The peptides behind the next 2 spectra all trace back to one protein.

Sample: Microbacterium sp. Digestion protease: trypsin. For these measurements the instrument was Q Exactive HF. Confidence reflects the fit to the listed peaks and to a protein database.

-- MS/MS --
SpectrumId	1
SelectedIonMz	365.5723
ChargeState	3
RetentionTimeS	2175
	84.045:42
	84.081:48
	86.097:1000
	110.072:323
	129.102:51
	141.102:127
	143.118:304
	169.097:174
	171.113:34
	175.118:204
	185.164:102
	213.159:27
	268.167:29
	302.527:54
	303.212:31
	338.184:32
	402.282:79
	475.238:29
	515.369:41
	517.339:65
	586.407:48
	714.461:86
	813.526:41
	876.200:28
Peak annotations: y1+ +R at 175.118 | y2+ +K at 303.212 | y3+ +V at 402.282 | y4+ +L at 515.369 | y5+ +A at 586.407 | y6+ +Q at 714.461 | y7+ +V at 813.526 | internal-PA-CO at 141.102 | internal-AV-CO at 143.118 | internal-PA at 169.097 | internal-AV at 171.113 | internal-LV-CO at 185.164 | internal-LV at 213.159 | internal-PAV at 268.167 | immonium Q-NH3 at 84.045 | immonium K-NH3 at 84.081 | immonium L/I at 86.097
Suggested sequence: IPAVQALVKR [very high, 99%]

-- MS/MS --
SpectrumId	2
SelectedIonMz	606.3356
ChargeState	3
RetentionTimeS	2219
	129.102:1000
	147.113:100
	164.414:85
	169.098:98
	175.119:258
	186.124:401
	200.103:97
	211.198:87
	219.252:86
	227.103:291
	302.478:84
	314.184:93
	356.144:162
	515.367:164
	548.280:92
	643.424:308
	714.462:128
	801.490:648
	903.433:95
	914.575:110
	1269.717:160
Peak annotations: y1+ +K at 147.113 | y4+ +VLR at 515.367 | y5+ +Q at 643.424 | y6+ +A at 714.462 | y7+ +S at 801.490 | y8+ +I at 914.575 | y11+ +PEE at 1269.717 | b2+ +GK at 186.124 | b3+ +Q at 314.184 | b5+ +YA at 548.280 | b8+ +PEE at 903.433 | y1-H2O+ at 129.102 | b2-NH3+ at 169.098 | internal-AQ at 200.103 | internal-PE at 227.103 | internal-PEE at 356.144
Suggested sequence: GKQYAPEEISAQVLRK [very high, 99%]

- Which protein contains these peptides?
  Chaperone protein DnaK (dnaK_1, A0A4Y4B509, Microbacterium maritypicum).

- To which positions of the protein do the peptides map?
  GKQYAPEEISAQVLRK (105-120), IPAVQALVKR (339-348).

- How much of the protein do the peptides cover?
  Coverage: 26 of 621 residues, 4%.